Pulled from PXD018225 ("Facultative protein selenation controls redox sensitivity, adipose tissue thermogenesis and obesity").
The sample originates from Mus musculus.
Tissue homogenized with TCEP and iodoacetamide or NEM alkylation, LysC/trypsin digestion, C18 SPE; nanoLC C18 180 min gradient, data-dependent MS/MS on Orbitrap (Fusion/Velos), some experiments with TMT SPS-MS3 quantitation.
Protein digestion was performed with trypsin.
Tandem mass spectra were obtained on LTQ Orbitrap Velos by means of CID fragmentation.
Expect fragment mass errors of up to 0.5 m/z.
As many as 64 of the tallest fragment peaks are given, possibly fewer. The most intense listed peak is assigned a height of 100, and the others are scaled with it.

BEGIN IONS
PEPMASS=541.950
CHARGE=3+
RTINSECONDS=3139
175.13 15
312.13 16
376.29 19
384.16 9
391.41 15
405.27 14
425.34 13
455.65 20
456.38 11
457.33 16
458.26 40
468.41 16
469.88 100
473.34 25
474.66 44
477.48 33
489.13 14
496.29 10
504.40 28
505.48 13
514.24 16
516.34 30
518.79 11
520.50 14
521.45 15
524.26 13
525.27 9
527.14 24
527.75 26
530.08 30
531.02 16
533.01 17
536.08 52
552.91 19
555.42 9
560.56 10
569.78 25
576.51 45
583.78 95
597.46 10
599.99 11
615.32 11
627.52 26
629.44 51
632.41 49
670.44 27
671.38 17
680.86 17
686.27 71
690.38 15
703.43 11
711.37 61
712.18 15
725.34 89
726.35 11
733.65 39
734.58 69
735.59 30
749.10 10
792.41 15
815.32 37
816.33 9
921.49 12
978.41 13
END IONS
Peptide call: [+229.1629]-RFLYEC[+125.0477]PWR (confidence 0.99)
Theoretical neutral mass: 1622.8231 Da; Bonds covered: 6 of 8; Neutral mass: 1622.828 Da; Specificity: one end was not made by the enzyme
Ion assignments: 175.13 (y(1)+), 458.26 (y(3)+), 686.27 (y(4)+), 815.32 (y(5)+), 978.41 (y(6)+), 405.27 (b(4)++), 469.88 (b(5)++), 583.78 (b(6)++), 632.41 (b(7)++), 725.34 (b(8)++), 516.34 (b(2)-NH3+), 536.08 (parent-H2O+++), 816.33 (y(5)+ isotope)